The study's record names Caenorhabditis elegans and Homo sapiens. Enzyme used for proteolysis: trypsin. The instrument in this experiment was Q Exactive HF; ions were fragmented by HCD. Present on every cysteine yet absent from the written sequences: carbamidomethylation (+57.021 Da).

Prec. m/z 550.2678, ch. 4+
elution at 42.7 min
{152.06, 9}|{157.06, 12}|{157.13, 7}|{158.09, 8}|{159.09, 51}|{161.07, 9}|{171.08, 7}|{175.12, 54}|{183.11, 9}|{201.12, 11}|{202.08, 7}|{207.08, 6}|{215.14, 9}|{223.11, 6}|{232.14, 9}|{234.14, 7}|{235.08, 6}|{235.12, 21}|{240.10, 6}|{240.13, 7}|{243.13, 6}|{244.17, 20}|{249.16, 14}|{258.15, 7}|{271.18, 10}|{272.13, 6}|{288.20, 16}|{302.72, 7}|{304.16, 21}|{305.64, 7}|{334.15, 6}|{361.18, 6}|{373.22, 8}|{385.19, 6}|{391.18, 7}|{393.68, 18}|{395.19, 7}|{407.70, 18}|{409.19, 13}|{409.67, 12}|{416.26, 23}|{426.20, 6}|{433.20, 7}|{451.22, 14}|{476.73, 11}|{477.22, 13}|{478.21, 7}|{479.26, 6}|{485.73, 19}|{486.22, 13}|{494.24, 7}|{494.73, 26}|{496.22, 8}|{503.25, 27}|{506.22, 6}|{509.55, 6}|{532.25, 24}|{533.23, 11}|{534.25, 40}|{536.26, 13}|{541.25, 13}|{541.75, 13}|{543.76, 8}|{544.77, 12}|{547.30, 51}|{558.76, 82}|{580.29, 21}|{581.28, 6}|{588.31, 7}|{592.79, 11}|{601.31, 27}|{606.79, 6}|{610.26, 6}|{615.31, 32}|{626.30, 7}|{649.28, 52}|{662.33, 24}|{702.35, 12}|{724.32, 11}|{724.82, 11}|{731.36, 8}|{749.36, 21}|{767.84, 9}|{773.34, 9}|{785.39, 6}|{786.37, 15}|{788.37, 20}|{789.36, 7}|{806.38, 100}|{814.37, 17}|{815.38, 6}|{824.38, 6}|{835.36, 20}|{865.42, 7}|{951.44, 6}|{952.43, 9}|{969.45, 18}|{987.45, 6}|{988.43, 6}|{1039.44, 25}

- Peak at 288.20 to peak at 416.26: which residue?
  The distance between the peaks is 128.06, which fits the residue mass of glutamine (Q), 128.06.

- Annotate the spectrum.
  y1 175.12 | y2 288.20 | y3 416.26 | y4 547.30 | y5 662.33 | y6 749.36 | y7 806.38 | y8 969.45 | b5 580.29 | b7^2+ 407.70 | b7^3+ 272.13 | b8^2+ 451.22 | b9^2+ 494.73 | b10^2+ 558.76 | b11^2+ 615.31 | y1-17 158.09 | y2-17 271.18 | y6-18 731.36 | y7-18 788.37 | y7-17 789.36 | y8-18 951.44 | b2-17 183.11 | b4-17 426.20 | b9-18^2+ 485.73 | b9-17^2+ 486.22 | b11-17^2+ 606.79 | int HP 235.12

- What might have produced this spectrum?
  KAENHPHSSQLYGSDMQIR [99%]

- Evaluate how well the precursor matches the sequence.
  Taking 550.2656 as the calculated m/z, the error equals +3.9 ppm.

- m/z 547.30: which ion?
  m/z 547.30 is identified as y4, representing the last 4 residues (MQIR), charge 1+.

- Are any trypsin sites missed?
  1: after K1.

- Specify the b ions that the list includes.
  b5, b7, b8, b9, b10 and b11.